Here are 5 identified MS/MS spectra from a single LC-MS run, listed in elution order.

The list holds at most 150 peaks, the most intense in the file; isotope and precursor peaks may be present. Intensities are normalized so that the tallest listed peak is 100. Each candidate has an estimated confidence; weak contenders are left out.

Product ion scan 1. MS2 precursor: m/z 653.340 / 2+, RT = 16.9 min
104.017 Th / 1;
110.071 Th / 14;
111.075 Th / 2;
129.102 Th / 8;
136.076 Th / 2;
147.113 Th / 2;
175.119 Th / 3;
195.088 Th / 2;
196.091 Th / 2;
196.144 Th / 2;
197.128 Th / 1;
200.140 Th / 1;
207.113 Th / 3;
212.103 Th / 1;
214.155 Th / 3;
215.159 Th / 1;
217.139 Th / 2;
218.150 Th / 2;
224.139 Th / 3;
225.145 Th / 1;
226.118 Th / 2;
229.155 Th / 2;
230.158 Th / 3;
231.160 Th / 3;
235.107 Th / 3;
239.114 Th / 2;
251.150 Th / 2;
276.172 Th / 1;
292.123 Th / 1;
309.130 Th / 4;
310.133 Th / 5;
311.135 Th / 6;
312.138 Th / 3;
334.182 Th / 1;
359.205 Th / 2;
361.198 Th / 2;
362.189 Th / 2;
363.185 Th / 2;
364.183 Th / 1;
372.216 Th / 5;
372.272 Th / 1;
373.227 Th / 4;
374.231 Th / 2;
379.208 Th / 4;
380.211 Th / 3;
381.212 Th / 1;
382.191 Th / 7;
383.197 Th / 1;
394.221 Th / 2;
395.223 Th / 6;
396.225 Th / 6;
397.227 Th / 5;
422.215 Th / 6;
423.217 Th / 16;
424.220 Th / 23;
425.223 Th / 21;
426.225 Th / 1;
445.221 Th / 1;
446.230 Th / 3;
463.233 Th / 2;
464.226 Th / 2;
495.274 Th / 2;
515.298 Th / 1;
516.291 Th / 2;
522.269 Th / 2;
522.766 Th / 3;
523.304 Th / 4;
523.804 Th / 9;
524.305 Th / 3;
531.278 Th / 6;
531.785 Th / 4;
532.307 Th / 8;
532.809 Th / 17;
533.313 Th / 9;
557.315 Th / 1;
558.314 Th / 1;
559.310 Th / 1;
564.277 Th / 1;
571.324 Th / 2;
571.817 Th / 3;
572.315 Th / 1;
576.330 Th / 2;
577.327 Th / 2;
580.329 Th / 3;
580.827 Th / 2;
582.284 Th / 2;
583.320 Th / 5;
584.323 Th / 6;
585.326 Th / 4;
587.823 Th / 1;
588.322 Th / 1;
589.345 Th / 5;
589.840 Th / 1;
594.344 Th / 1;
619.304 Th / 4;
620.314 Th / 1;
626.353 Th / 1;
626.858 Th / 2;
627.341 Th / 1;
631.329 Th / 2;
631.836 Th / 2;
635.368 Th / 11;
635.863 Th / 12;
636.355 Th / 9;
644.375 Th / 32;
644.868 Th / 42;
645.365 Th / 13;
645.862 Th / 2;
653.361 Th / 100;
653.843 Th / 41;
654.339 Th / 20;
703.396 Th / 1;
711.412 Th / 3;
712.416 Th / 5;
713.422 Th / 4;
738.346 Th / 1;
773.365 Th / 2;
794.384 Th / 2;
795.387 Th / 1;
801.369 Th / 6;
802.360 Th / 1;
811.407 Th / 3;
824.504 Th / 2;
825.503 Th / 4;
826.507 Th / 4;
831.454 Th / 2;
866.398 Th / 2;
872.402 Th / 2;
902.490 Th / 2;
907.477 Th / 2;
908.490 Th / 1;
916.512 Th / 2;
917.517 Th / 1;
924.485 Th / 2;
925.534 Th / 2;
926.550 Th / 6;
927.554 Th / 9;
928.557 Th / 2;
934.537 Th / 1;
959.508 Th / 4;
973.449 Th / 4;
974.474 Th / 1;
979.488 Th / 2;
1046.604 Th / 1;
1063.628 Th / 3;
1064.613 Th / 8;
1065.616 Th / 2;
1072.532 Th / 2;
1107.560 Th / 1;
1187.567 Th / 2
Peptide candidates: {"MLHLYDTRTR": 0.90}
Bonds covered: 6 of 9
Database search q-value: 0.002
Labelled peaks: imm(H) (110.071) | imm(H)+i (111.075) | imm(Y) (136.076) | y1 (175.119) | a2 (217.139) | b3-H2O (364.183) | b3 (382.191) | b3+i (383.197) | b4 (495.274) | y4-NH3 (516.291) | y8-H2O(2+) (522.269) | y8-NH3(2+) (522.766) | y8(2+) (531.278) | y9(2+) (587.823) | y9(2+)+i (588.322) | b6 (773.365) | y6-NH3 (794.384) | y6-NH3+i (795.387) | y6 (811.407) | y7 (924.485)

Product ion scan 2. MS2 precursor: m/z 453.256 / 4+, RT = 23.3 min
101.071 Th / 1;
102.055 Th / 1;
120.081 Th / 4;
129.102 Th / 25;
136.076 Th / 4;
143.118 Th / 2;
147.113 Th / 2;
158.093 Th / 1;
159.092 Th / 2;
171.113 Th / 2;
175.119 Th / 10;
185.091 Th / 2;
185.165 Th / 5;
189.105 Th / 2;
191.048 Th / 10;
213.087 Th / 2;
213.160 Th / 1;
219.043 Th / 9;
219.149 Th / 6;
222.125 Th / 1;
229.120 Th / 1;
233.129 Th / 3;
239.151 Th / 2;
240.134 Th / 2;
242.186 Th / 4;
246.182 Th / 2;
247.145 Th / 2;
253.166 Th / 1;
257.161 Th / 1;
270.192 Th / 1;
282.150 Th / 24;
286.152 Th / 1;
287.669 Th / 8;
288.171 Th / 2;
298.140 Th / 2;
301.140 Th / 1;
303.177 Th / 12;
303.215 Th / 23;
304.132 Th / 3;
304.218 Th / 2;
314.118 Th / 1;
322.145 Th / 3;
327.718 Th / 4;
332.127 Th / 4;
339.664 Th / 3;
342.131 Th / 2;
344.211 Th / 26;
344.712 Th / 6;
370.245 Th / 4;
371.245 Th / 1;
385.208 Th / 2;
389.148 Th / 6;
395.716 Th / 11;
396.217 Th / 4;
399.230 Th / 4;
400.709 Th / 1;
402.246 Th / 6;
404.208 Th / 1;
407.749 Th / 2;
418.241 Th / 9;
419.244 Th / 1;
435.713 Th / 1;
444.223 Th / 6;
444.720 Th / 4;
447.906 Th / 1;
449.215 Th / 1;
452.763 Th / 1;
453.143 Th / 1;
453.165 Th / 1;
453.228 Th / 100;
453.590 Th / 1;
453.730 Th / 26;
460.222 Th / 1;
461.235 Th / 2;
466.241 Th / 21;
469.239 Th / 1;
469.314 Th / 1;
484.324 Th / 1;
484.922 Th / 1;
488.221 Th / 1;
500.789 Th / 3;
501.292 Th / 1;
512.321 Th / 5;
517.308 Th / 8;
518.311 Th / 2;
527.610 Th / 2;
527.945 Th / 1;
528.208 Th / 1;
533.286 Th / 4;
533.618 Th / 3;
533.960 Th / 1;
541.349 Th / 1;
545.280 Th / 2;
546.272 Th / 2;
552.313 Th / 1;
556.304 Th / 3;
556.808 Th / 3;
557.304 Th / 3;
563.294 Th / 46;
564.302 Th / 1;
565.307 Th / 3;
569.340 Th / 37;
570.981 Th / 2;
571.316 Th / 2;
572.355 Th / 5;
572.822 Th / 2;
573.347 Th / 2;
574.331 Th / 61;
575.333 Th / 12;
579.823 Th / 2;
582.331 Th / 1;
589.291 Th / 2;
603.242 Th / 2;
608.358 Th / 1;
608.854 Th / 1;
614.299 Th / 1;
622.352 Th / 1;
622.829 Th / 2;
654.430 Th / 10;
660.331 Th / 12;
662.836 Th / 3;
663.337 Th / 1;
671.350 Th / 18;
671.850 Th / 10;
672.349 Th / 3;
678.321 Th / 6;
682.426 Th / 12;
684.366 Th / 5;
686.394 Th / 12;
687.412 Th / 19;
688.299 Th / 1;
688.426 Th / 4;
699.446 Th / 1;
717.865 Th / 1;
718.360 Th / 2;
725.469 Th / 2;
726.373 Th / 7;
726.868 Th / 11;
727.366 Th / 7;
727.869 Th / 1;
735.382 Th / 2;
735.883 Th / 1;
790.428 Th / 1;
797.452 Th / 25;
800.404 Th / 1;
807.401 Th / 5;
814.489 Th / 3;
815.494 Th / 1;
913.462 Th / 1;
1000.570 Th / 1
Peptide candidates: {"VLKQPDEWKNGINIR": 0.99}
Bonds covered: 12 of 14
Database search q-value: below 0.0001
Labelled peaks: imm(Q) (101.071) | imm(E) (102.055) | y1-NH3 (158.093) | imm(W) (159.092) | y1 (175.119) | a2 (185.165) | b2 (213.160) | internal PDE (342.131) | internal LKQ (370.245) | internal LKQ+i (371.245) | y7-NH3(2+) (399.230) | y3 (402.246) | y7(2+) (407.749) | internal EWK (444.223) | y11(3+) (447.906) | internal KQPD (469.239) | b4 (469.314) | y8(2+) (500.789) | y8(2+)+i (501.292) | internal PDEW (528.208) | y13(3+) (533.286) | y13(3+)+i (533.618) | y9-H2O(2+) (556.304) | y9-H2O(2+)+i (556.808) | y9(2+) (565.307) | y14(3+) (570.981) | y14(3+)+i (571.316) | y5 (572.355) | y10(2+) (622.829) | y11-NH3(2+) (662.836) | y11-NH3(2+)+i (663.337) | y11(2+) (671.350) | y11(2+)+i (671.850) | y11(2+)+2i (672.349) | y6 (686.394) | y12-H2O(2+) (726.373) | y12-NH3(2+) (726.868) | y12-NH3(2+)+i (727.366) | y12-NH3(2+)+2i (727.869) | y12(2+) (735.382) | y12(2+)+i (735.883) | y13-H2O(2+) (790.428) | y7 (814.489) | y7+i (815.494) | y8 (1000.570)
Probable second peptide in the scan: IRELGIDPYGAR, 3+, precursor 453.92. Ions: b2 (270.192) | y3 (303.177) | y4 (466.241) | b4 (512.321) | y5 (563.294) | b5 (569.340) | y6 (678.321) | b6 (682.426) | b7 (797.452)

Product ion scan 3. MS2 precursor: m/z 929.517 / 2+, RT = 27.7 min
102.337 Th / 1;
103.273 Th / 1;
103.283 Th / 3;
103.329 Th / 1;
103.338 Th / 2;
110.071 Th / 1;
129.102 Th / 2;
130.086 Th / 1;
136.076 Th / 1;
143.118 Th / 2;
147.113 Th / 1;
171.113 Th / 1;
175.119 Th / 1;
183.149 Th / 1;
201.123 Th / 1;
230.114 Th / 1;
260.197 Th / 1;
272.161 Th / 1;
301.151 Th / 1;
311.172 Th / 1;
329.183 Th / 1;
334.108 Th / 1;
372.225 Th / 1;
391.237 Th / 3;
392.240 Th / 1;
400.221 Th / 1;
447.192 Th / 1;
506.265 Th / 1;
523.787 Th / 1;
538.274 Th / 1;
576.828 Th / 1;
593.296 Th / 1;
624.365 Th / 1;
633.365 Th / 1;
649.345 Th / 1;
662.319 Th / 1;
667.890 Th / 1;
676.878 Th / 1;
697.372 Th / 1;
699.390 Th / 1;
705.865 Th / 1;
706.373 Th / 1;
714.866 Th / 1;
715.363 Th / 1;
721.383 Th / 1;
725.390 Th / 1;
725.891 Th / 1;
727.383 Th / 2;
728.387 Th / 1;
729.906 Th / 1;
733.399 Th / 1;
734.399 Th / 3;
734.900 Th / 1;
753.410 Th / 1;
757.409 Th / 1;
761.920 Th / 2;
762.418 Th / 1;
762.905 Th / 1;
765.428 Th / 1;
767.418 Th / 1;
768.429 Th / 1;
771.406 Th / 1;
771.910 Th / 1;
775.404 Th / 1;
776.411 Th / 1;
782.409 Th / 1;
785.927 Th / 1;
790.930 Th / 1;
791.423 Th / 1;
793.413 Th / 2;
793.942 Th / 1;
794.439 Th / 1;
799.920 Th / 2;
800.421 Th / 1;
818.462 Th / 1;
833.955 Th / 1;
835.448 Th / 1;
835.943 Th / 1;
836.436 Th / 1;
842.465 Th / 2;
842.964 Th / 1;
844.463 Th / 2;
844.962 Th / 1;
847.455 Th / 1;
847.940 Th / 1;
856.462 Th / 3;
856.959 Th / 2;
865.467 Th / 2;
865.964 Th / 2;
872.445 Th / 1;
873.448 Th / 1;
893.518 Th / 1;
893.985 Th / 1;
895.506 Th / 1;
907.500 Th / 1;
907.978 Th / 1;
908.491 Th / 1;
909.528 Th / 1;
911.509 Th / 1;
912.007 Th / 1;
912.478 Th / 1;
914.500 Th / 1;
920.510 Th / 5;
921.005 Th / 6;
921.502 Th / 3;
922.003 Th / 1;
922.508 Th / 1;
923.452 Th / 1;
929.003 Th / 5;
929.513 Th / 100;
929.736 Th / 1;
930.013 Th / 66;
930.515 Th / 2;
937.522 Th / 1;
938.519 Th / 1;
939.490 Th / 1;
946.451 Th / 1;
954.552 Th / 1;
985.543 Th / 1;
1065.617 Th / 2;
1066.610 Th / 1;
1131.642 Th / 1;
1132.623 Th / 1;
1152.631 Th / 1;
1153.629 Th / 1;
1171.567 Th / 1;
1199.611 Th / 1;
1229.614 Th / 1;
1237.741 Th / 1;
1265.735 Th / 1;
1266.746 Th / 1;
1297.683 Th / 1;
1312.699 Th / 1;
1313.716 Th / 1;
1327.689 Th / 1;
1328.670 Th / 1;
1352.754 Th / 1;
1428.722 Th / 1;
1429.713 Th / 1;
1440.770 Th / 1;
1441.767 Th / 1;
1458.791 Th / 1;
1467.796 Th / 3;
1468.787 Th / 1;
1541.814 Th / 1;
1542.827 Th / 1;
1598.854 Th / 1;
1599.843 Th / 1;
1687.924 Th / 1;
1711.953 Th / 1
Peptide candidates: {"AVTGAGNRPLKSLSDMLK": 0.99}
Bonds covered: 14 of 17
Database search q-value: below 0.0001
Labelled peaks: y1-H2O (129.102) | y1-NH3 (130.086) | a2 (143.118) | y1 (147.113) | b2 (171.113) | internal VT (201.123) | internal TGA (230.114) | y2 (260.197) | b3 (272.161) | b4-H2O (311.172) | b4 (329.183) | internal SDM (334.108) | a5 (372.225) | y3 (391.237) | y3+i (392.240) | b5 (400.221) | internal LSDM (447.192) | y4 (506.265) | b12(2+) (576.828) | y5 (593.296) | b13-H2O(2+) (624.365) | b13(2+) (633.365) | b14(2+) (676.878) | a8 (699.390) | y6 (706.373) | b15-H2O(2+) (725.390) | b15-H2O(2+)+i (725.891) | b8 (727.383) | b8+i (728.387) | y13(2+) (729.906) | b15(2+) (734.399) | b15(2+)+i (734.900) | y14(2+) (765.428) | y7-H2O (775.404) | y7-H2O+i (776.411) | y7 (793.413) | y15(2+) (793.942) | y15(2+)+i (794.439) | b16(2+) (799.920) | b16(2+)+i (800.421) | y16-H2O(2+) (835.448) | y16-NH3(2+) (835.943) | y16(2+) (844.463) | y16(2+)+i (844.962) | b17-H2O(2+) (847.455) | b17-NH3(2+) (847.940) | b17(2+) (856.462) | b17(2+)+i (856.959) | y17(2+) (893.985) | a10 (909.528) | parent-H2O(2+) (920.510) | parent-H2O(2+)+i (921.005) | parent-H2O(2+)+2i (921.502) | parent-H2O(2+)+3i (922.003) | parent(2+) (929.513) | parent(2+)+i (930.013) | parent(2+)+2i (930.515) | b10 (937.522) | b10+i (938.519) | b11 (1065.617) | y10 (1131.642) | a13 (1237.741) | b13 (1265.735) | b13+i (1266.746) | b14 (1352.754) | b15 (1467.796) | b15+i (1468.787) | y16 (1687.924)

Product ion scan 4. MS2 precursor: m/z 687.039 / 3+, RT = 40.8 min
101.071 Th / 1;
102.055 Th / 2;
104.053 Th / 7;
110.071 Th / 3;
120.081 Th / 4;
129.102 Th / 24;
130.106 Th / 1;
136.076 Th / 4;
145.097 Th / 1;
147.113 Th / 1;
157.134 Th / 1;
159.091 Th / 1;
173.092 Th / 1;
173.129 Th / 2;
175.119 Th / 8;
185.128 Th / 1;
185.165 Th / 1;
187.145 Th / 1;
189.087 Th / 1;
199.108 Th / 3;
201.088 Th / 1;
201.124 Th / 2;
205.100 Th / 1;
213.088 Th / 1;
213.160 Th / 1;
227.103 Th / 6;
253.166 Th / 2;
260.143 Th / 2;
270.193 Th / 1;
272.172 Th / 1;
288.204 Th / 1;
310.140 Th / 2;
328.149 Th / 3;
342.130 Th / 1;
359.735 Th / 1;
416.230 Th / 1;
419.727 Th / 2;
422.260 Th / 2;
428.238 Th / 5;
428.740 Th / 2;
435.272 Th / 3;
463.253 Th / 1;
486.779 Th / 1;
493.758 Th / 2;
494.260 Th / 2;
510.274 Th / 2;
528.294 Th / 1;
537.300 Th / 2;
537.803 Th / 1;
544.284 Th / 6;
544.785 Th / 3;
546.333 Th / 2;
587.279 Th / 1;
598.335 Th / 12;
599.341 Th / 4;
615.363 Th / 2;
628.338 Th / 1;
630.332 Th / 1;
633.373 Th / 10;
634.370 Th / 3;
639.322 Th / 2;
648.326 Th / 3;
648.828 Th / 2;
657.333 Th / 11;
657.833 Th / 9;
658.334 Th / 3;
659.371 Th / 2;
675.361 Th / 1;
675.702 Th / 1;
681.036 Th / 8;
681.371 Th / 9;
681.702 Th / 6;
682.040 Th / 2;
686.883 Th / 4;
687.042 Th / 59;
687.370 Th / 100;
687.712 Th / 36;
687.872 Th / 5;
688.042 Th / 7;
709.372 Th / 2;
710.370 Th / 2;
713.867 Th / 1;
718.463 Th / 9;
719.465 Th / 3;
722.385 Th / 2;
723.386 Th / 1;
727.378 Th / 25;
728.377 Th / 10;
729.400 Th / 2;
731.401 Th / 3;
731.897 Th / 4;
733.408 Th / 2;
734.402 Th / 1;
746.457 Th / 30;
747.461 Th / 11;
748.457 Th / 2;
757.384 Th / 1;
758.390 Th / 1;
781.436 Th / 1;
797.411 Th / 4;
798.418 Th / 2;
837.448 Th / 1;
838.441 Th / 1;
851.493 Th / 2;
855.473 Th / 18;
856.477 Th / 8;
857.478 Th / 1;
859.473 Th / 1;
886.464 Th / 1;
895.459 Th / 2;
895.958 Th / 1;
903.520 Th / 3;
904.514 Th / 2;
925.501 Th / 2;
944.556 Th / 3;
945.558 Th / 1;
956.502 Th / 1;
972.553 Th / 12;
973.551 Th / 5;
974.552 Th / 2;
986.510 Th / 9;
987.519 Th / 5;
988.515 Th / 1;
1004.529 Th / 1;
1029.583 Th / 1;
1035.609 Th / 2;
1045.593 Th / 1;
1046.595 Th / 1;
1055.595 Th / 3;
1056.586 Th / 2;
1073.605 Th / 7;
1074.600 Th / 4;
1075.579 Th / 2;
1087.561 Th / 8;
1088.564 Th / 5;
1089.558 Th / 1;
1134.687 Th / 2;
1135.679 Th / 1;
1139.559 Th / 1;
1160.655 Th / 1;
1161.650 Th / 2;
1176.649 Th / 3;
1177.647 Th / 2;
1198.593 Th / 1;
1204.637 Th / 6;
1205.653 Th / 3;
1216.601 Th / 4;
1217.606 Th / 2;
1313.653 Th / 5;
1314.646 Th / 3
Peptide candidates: {"LRYLSLPETMKEYFLR": 0.99}
Bonds covered: 13 of 15
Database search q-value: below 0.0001
Labelled peaks: imm(E) (102.055) | imm(M) (104.053) | imm(F) (120.081) | imm(Y) (136.076) | internal LS-CO (173.129) | y1 (175.119) | internal PE-CO (199.108) | internal LS (201.124) | internal PE (227.103) | b2-NH3 (253.166) | internal MK (260.143) | b2 (270.193) | y2 (288.204) | internal PET-H2O (310.140) | internal PET (328.149) | b3-NH3 (416.230) | y6-NH3(2+) (419.727) | b7(2+) (422.260) | y6(2+) (428.238) | y6(2+)+i (428.740) | y3 (435.272) | b8(2+) (486.779) | y7(2+) (493.758) | y7(2+)+i (494.260) | b9-H2O(2+) (528.294) | b9(2+) (537.300) | b9(2+)+i (537.803) | y8(2+) (544.284) | y8(2+)+i (544.785) | b4 (546.333) | y4 (598.335) | y4+i (599.341) | b5-H2O (615.363) | b5 (633.373) | y10-H2O(2+) (648.326) | y10-H2O(2+)+i (648.828) | y10(2+) (657.333) | y10(2+)+i (657.833) | y10(2+)+2i (658.334) | parent-H2O(3+) (681.036) | parent-H2O(3+)+i (681.371) | parent-H2O(3+)+2i (681.702) | parent-H2O(3+)+3i (682.040) | parent(3+) (687.042) | y5-H2O (709.372) | y5-H2O+i (710.370) | y11(2+) (713.867) | a6 (718.463) | a6+i (719.465) | b12-H2O(2+) (722.385) | y5 (727.378) | y5+i (728.377) | b12(2+) (731.401) | b12(2+)+i (731.897) | b6 (746.457) | b6+i (747.461) | y12(2+) (757.384) | y6 (855.473) | y6+i (856.477) | y6+2i (857.478) | b14(2+) (886.464) | y14(2+) (895.459) | y14(2+)+i (895.958) | a8 (944.556) | a8+i (945.558) | b8 (972.553) | b8+i (973.551) | b8+2i (974.552) | y7 (986.510) | y7+i (987.519) | y7+2i (988.515) | b9-H2O (1055.595) | b9-NH3 (1056.586) | b9 (1073.605) | b9+i (1074.600) | y8 (1087.561) | y8+i (1088.564) | y8+2i (1089.558) | a10 (1176.649) | a10+i (1177.647) | y9-H2O (1198.593) | b10 (1204.637) | y9 (1216.601) | y9+i (1217.606) | y10 (1313.653) | y10+i (1314.646)

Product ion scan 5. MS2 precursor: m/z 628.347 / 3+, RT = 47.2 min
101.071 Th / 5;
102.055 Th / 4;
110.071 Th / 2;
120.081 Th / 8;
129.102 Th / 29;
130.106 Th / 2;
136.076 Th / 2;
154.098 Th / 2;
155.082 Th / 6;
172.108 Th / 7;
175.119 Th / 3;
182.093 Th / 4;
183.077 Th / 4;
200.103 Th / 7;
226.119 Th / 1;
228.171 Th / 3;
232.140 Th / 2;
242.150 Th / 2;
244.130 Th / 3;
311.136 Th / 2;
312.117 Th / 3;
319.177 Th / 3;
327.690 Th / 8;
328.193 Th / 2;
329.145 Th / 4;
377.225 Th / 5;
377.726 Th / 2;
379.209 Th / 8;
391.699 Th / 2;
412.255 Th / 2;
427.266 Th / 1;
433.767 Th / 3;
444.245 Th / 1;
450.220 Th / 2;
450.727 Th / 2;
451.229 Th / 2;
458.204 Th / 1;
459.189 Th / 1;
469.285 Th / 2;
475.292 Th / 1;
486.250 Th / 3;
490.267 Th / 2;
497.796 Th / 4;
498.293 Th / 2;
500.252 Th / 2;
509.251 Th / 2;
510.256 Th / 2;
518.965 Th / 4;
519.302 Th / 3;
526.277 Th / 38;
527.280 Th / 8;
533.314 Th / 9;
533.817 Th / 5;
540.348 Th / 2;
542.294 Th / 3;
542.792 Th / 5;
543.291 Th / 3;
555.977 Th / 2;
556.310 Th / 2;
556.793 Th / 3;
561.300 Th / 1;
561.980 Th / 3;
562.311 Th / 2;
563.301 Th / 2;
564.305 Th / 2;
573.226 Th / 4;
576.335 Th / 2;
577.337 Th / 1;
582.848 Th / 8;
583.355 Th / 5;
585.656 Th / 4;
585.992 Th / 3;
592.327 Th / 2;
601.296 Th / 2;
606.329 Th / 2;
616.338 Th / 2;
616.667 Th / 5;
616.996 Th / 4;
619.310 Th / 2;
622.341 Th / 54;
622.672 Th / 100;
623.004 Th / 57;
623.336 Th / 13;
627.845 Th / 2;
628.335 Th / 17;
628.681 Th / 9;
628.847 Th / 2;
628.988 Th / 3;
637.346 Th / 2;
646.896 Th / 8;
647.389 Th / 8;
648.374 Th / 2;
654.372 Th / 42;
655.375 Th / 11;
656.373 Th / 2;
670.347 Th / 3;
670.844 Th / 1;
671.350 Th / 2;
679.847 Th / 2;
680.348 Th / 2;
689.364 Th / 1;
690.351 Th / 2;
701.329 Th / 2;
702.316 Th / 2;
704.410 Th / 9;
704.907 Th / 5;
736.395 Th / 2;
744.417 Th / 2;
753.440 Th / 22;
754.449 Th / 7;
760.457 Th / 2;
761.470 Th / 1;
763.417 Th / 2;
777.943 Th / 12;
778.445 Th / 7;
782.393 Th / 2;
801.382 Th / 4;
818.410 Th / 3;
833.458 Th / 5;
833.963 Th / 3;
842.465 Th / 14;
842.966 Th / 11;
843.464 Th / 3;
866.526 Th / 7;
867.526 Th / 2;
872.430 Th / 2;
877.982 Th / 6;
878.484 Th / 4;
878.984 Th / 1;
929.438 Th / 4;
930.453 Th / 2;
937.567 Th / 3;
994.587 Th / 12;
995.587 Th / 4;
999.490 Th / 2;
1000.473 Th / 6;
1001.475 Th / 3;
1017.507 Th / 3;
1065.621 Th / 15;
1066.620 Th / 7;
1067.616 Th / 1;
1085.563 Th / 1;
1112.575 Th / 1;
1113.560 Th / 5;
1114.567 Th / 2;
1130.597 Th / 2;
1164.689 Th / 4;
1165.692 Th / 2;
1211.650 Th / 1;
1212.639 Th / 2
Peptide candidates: {"QAEFDKVAGALVKFFGR": 0.99}
Bonds covered: 16 of 16
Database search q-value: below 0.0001
Labelled peaks: a1 (101.071) | imm(E) (102.055) | imm(F) (120.081) | a2 (172.108) | y1 (175.119) | b2-H2O (182.093) | b2-NH3 (183.077) | b2 (200.103) | internal KV (228.171) | y2 (232.140) | internal GAL (242.150) | internal DK (244.130) | b3-H2O (311.136) | b3-NH3 (312.117) | y5-NH3(2+) (319.177) | y5(2+) (327.690) | y5(2+)+i (328.193) | b3 (329.145) | y6(2+) (377.225) | y6(2+)+i (377.726) | y3 (379.209) | y7(2+) (433.767) | b4-H2O (458.204) | b4-NH3 (459.189) | y8(2+) (469.285) | internal FDKV (490.267) | y9(2+) (497.796) | y9(2+)+i (498.293) | b10-H2O(2+) (500.252) | b10(2+) (509.251) | y14(3+) (518.965) | y14(3+)+i (519.302) | y4 (526.277) | y4+i (527.280) | y10(2+) (533.314) | y10(2+)+i (533.817) | b11-H2O(2+) (556.793) | y15(3+) (561.980) | y15(3+)+i (562.311) | b5-H2O (573.226) | y11(2+) (582.848) | y11(2+)+i (583.355) | y16(3+) (585.656) | y16(3+)+i (585.992) | b12-H2O(2+) (606.329) | parent-H2O(3+) (622.341) | parent-NH3(3+) (622.672) | parent-NH3(3+)+i (623.004) | parent-NH3(3+)+2i (623.336) | y5-NH3 (637.346) | y12(2+) (646.896) | y5 (654.372) | y5+i (655.375) | y5+2i (656.373) | b6-H2O (701.329) | b6-NH3 (702.316) | y13(2+) (704.410) | y13(2+)+i (704.907) | y6 (753.440) | y6+i (754.449) | y14(2+) (777.943) | y14(2+)+i (778.445) | b7-NH3 (801.382) | b7 (818.410) | y15-H2O(2+) (833.458) | y15-H2O(2+)+i (833.963) | y15(2+) (842.465) | y15(2+)+i (842.966) | y15(2+)+2i (843.464) | y7 (866.526) | y7+i (867.526) | y16(2+) (877.982) | y16(2+)+i (878.484) | y16(2+)+2i (878.984) | b9-NH3 (929.438) | y8 (937.567) | y9 (994.587) | y9+i (995.587) | b10-H2O (999.490) | b10-NH3 (1000.473) | b10-NH3+i (1001.475) | b10 (1017.507) | y10 (1065.621) | y10+i (1066.620) | y10+2i (1067.616) | b11-H2O (1112.575) | b11-NH3 (1113.560) | b11-NH3+i (1114.567) | y11 (1164.689) | y11+i (1165.692) | b12-H2O (1211.650)

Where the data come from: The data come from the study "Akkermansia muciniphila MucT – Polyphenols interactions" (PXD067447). The specimen is from Akkermansia muciniphila ATCC BAA-835. Experimental condition: strain: MucT (ATCC BAA-835); material: cells; medium: basal medium; treatment: vehicle control; time: 12 h. The proteins had been digested by trypsin. Setup: Orbitrap Exploris 480, HCD.